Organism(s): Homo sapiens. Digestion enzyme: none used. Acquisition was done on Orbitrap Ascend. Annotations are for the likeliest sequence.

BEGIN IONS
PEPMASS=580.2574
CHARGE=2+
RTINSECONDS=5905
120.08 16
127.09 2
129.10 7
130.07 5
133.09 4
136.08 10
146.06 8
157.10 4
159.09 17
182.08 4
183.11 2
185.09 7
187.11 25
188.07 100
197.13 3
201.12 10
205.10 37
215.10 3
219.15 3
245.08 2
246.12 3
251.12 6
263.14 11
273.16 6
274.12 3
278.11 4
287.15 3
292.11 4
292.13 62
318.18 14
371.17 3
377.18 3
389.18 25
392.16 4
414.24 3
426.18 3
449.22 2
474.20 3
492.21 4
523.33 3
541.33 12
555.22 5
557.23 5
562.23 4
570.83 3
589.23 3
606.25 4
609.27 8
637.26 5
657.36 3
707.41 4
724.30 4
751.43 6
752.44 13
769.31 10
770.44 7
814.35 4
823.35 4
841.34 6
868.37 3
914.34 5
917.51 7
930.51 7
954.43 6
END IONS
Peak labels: [(205.10, "y1 +W"), (292.13, "y2 +S"), (215.10, "b2 +DV"), (492.21, "b5 +GGY"), (606.25, "b6 +N"), (769.31, "b7 +Y"), (274.12, "y2-H2O"), (474.20, "b5-H2O"), (589.23, "b6-NH3"), (187.11, "a2"), (278.11, "int GGY"), (377.18, "int NYV"), (392.16, "int GGYN"), (136.08, "imm. Y"), (159.09, "imm. W")]
Match: DVGGYNYVSW
Confidence in the match: near certain
Modified residues: none; Elemental formula: C54H70N12O17; Calculated monoisotopic mass: 1158.4982 Da; Matched intensity: 33%; Observed mass: 1158.500 Da